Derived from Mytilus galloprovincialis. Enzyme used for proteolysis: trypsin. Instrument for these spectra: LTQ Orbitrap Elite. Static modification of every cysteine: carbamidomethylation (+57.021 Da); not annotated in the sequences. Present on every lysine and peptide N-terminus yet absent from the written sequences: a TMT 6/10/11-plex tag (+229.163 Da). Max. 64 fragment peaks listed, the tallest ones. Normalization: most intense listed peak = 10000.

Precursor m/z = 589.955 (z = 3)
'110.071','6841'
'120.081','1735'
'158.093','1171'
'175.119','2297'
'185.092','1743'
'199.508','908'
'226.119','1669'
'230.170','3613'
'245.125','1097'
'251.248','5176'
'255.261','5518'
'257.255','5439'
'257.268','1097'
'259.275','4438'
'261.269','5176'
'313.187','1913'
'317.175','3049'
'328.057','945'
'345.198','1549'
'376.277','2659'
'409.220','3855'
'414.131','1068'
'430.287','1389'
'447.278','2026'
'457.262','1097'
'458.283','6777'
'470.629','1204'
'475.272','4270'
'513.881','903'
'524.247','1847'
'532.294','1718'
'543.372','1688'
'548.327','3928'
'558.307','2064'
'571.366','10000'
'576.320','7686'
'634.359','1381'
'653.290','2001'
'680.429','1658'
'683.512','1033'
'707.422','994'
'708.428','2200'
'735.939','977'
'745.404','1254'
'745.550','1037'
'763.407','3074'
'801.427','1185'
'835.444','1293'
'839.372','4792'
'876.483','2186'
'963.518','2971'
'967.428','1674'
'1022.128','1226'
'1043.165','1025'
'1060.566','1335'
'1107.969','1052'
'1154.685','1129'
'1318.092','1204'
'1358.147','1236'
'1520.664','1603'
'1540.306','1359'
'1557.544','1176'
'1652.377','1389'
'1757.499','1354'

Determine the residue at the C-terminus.
Arginine [R].

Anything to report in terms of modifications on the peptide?
Negative.

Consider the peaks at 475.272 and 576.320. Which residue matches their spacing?
Delta = 101.048; match: threonine (T) (residue mass 101.048).

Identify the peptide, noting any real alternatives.
GSTTPQQWEDFSR
Reliability: 99%

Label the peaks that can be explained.
- imm(F), 120.081
- y1-NH3, 158.093
- y1, 175.119
- intact tag, 230.170
- y2-NH3, 245.125
- y3, 409.220
- a3, 447.278
- b3-H2O, 457.262
- b3, 475.272
- y4, 524.247
- a4, 548.327
- b4-H2O, 558.307
- b4, 576.320
- y5, 653.290
- b6, 801.427
- y6, 839.372
- y7, 967.428
Probable second peptide in the scan: DLLHPSLEEEK [z=3] - y1 376.277, b2 458.283, b3 571.366, y3 634.359, b4 708.428, y4 763.407, y5 876.483, y6 963.518